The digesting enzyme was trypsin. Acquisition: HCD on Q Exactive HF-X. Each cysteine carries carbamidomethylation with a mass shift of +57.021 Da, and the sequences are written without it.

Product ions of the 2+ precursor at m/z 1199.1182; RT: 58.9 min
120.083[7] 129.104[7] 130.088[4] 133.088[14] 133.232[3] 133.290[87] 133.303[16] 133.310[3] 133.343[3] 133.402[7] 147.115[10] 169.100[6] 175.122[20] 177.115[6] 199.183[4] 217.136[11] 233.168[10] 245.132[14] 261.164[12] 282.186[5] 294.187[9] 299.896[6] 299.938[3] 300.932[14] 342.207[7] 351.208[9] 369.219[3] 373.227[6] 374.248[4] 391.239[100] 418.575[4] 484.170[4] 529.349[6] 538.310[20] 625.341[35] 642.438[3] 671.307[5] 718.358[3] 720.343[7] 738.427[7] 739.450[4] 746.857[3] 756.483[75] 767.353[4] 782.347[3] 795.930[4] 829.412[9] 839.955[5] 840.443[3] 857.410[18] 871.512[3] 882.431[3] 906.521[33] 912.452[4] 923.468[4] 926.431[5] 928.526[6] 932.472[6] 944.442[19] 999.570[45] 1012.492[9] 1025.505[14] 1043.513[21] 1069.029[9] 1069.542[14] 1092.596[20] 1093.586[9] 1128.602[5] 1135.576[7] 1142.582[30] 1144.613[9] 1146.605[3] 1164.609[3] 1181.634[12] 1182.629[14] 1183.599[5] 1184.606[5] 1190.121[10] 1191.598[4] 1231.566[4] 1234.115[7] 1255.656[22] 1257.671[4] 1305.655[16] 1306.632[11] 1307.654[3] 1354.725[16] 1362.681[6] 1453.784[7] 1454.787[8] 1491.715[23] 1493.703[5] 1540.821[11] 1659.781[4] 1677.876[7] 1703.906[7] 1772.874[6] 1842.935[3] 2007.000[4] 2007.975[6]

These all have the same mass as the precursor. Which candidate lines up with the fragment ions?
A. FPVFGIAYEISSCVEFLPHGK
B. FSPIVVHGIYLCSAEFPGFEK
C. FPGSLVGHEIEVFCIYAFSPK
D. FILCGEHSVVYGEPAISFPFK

The peptide is FILCGEHSVVYGEPAISFPFK (D). Matched b and y ions: 2 for A, 1 for B, 2 for C and 27 for D.

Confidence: 0.99
Fragment ions: 120.083 is F immonium, 129.104 is y1-H2O, 130.088 is y1-NH3, 147.115 is y1, 169.100 is int. PA, 217.136 is int. FP-CO, 233.168 is a2, 245.132 is int. FP, 261.164 is b2, 282.186 is int. PAI, 294.187 is y2, 369.219 is int. PAIS, 373.227 is y3-H2O, 374.248 is b3, 391.239 is y3, 484.170 is int. CGEH, 538.310 is y4, 625.341 is y5, 720.343 is b6, 738.427 is y6, 829.412 is a7, 857.410 is b7, 906.521 is y8, 923.468 is y17-H2O²⁺, 926.431 is b8-H2O, 932.472 is y17²⁺, 944.442 is b8, 1012.492 is y18²⁺, 1025.505 is b9-H2O, 1043.513 is b9, 1069.029 is y19²⁺, 1092.596 is y10, 1142.582 is b10, 1190.121 is prec-H2O²⁺, 1255.656 is y11, 1305.655 is b11, 1354.725 is y12, 1362.681 is b12, 1453.784 is y13, 1454.787 is y13+i, 1491.715 is b13, 1540.821 is y14, 1659.781 is b15, 1677.876 is y15, 1772.874 is b16, 2007.000 is b18